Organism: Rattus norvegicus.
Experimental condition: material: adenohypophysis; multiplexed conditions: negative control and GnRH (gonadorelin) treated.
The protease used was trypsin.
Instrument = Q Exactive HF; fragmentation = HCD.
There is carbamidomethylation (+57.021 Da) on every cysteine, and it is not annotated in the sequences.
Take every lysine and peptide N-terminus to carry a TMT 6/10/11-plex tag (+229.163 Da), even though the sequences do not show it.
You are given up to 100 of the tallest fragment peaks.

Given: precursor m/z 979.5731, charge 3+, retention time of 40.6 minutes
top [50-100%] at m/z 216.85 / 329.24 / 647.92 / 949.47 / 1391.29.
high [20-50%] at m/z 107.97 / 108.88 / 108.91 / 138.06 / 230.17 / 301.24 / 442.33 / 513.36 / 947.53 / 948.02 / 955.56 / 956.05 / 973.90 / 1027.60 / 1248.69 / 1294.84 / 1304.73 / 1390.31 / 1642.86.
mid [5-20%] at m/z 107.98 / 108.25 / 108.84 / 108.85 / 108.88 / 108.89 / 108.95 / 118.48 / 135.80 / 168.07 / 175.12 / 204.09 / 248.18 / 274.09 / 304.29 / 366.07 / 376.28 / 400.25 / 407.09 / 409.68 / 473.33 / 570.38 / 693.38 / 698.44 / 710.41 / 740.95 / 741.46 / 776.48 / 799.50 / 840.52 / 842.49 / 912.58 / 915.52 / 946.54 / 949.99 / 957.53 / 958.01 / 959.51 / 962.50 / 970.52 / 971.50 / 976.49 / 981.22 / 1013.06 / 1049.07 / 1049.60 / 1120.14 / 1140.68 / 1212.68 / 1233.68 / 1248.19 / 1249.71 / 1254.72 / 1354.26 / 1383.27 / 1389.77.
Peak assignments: y_1 (376.28); y_2 (473.33); y_5 (840.52); y_7 (1294.84); y_7^2 (647.92); y_9^2 (740.95); y_10^2 (776.48); y_13^2 (955.56); y_14^2 (1013.06); y_16^2 (1120.14); y_18^2 (1212.68); y_19^2 (1248.19); y_20^2 (1304.73); b_1 (329.24); b_2 (442.33); b_3 (513.36); b_4 (570.38); b_5 (698.44); b_6 (799.50); b_7 (912.58); b_8 (1027.60); b_9 (1140.68); b_10 (1254.72); b_14 (1642.86); b_16^2 (1049.07); y_13-H2O^2 (946.54); a_1 (301.24); precursor-NH3^3 (973.90); tag ion (230.17); y_19^2 isotope (1248.69)
Best match: VLAGQTLDINMAGEPKPNRPK
Confidence: almost certain, 99%
Chemical formula: C121[13C]12H225N32[15N]3O36S
Calculated mass: 2935.6886 Da
Precursor error: +3.0 ppm
Cleavages seen: 16 of 20
Observed mass: 2935.697 Da
Order not fixed by the main ion series: G13-E14, P15-K16, P17-R19